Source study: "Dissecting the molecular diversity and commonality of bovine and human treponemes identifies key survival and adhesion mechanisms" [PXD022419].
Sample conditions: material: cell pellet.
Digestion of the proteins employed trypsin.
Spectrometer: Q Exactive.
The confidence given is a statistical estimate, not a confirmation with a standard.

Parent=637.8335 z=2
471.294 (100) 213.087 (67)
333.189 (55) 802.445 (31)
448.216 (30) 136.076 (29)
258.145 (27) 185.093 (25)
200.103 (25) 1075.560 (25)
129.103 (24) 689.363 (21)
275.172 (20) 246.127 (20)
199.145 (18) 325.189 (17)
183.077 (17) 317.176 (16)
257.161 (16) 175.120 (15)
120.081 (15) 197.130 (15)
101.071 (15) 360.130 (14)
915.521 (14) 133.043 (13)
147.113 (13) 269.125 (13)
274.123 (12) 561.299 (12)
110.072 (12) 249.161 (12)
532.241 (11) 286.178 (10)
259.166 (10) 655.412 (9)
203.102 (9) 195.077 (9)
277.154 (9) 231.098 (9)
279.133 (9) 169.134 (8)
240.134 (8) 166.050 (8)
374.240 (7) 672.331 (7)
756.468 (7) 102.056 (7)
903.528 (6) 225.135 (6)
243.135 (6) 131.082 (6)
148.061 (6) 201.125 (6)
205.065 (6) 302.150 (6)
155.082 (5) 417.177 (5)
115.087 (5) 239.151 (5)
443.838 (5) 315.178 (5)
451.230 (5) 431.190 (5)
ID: AQC(cam)LIQLN(deam)GTR [very high]
Modifications: carbamidomethylation on C3 and deamidation on N8
Calculated monoisotopic mass: 1273.6449 Da
Mass error: +5.9 ppm
Matched intensity: 31%
Neutral mass: 1273.652 Da
Fragment assignments:
immonium Q: 101.07
immonium C(cam): 133.04
y1+: 175.12
b2-NH3+: 183.08
b2+: 200.10
y3-H2O+: 315.18
y3+: 333.19
b3+: 360.13
y4-NH3+: 431.19
y4+: 448.22
y5+: 561.30
y6-NH3+: 672.33
y6+: 689.36
y7+: 802.45
y8+: 915.52
y9+: 1075.56